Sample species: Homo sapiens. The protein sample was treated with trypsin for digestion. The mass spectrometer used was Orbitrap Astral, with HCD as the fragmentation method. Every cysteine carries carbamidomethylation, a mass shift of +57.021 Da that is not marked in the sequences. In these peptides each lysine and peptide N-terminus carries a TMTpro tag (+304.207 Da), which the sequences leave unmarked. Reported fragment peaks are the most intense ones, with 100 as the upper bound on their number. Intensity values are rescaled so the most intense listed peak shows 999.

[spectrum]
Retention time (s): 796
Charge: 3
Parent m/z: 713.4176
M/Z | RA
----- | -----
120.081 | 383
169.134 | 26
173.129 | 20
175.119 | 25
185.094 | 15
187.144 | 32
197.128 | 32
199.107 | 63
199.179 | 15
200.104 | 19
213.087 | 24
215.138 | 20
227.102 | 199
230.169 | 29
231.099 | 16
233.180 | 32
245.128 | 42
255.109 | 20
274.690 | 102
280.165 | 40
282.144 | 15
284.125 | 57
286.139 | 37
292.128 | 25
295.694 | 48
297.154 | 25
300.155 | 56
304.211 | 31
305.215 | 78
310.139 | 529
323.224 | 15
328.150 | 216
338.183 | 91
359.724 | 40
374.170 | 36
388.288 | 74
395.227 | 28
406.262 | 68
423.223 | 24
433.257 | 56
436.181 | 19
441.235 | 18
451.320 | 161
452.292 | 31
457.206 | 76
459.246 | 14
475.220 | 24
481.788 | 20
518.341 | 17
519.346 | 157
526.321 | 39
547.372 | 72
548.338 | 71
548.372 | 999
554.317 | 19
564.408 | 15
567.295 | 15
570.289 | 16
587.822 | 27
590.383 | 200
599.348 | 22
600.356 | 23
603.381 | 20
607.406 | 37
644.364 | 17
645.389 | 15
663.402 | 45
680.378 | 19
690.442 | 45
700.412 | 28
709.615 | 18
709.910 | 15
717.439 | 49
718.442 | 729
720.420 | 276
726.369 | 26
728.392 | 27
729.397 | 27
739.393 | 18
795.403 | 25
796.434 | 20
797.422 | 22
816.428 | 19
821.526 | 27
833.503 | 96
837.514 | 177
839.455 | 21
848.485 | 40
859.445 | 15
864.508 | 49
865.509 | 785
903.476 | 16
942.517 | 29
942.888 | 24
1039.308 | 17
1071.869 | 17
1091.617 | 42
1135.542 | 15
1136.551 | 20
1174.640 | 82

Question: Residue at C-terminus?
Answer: That is lysine (K).

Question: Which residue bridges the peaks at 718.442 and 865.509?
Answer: The residue mass of phenylalanine (F) is 147.068, which matches the gap of 147.067.

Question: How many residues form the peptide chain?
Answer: 14 amino acid residues.

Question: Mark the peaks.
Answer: 451.320 y1 +K, 548.372 y2 +P, 274.690 y2++, 663.402 y3 +D, 720.420 y4 +G, 833.503 y5 +L, 406.262 b1 +T, 519.346 b2 +L, 590.383 b3 +A, 718.442 b4 +Q, 865.509 b5 +F, 645.389 y3-H2O, 848.485 b5-NH3, 1174.640 b8-H2O, 690.442 a4, 837.514 a5, 187.144 internal TL-CO, 197.128 internal TL-H2O, 199.107 internal PE-CO, 200.104 internal AQ, 213.087 internal DP, 215.138 internal TL, 227.102 internal PE, 231.099 internal ET, 245.128 internal FP, 286.139 internal LGD, 310.139 internal PET-H2O, 328.150 internal PET, 374.170 internal FPE, 441.235 internal PETL, 475.220 internal FPET, 554.317 internal PETLL, 120.081 imm F, 305.215 whole tag

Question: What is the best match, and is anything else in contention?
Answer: TLAQFPETLLGDPK
Probability: 99%

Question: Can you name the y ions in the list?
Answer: y1, y2, y3, y4 and y5.

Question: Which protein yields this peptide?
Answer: Potassium voltage-gated channel subfamily A member 2 (KCNA2, P16389), residues 50 to 63.

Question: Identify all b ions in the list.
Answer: b1, b2, b3, b4 and b5.

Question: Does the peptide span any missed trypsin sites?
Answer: Missed sites: 0.